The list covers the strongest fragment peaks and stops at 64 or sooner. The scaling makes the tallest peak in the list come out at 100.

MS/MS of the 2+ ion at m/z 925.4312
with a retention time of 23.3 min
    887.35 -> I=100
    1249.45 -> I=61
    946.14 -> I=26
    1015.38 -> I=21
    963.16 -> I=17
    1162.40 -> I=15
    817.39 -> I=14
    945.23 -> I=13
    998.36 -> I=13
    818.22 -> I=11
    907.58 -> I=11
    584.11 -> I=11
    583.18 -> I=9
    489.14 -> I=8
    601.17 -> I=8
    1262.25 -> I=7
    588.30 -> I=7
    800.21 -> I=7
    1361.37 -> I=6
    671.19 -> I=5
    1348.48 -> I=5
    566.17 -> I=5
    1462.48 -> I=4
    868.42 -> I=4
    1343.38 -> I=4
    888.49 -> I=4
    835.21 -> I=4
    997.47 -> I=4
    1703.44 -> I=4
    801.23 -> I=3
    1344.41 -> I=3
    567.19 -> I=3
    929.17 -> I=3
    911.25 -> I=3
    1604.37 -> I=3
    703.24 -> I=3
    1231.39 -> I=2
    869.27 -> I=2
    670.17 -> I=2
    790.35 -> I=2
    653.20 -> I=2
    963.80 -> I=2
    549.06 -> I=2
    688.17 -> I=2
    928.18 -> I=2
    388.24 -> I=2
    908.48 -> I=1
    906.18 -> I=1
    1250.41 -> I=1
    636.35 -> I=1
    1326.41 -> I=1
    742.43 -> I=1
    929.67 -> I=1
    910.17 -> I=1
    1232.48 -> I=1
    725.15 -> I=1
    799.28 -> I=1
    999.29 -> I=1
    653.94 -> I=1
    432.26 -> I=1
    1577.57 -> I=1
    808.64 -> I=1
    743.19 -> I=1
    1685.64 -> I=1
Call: NTGDNVSFQPSDVGGEVK
Chance of being right: 99%
Elemental formula: C77H120N22O31; Calculated mass: 1848.8490 Da; Error: -0.6 ppm; Cleavages seen: 13 of 17; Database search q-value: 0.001; Protein match: Elongation factor 1-alpha (tuf, Q9HM89); Location: 251-268; Measured neutral mass: 1848.848 Da; Termini: one end was not made by the enzyme; Stretches of unproven order: T2-D4, G14-E16
Assigned peaks: 489.14 is y_5, 588.30 is y_6, 703.24 is y_7, 790.35 is y_8, 887.35 is y_9, 1015.38 is y_10, 1162.40 is y_11, 1249.45 is y_12, 1348.48 is y_13, 1462.48 is y_14, 868.42 is y_17 2+, 601.17 is b_6, 835.21 is b_8, 963.16 is b_9, 1262.25 is b_12, 1361.37 is b_13, 1604.37 is b_16, 1703.44 is b_17, 997.47 is y_10-H2O, 998.36 is y_10-NH3, 1231.39 is y_12-H2O, 583.18 is b_6-H2O, 584.11 is b_6-NH3, 670.17 is b_7-H2O, 671.19 is b_7-NH3, 817.39 is b_8-H2O, 945.23 is b_9-H2O, 946.14 is b_9-NH3, 1343.38 is b_13-H2O, 888.49 is y_9 iso1, 999.29 is y_10-NH3 iso1, 1250.41 is y_12 iso1

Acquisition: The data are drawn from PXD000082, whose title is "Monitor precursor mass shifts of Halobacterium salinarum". Species listed for the study: Halobacterium salinarum and Homo sapiens. Recorded for this sample: strain: NRC-1; material: gas vesicle-depleted cell lysate; medium: complex Halobacterium medium with trace metals (CM+). Proteins were digested with trypsin. Acquired on LTQ Orbitrap with CID. The fragment scans are low resolution (about ±0.5 m/z).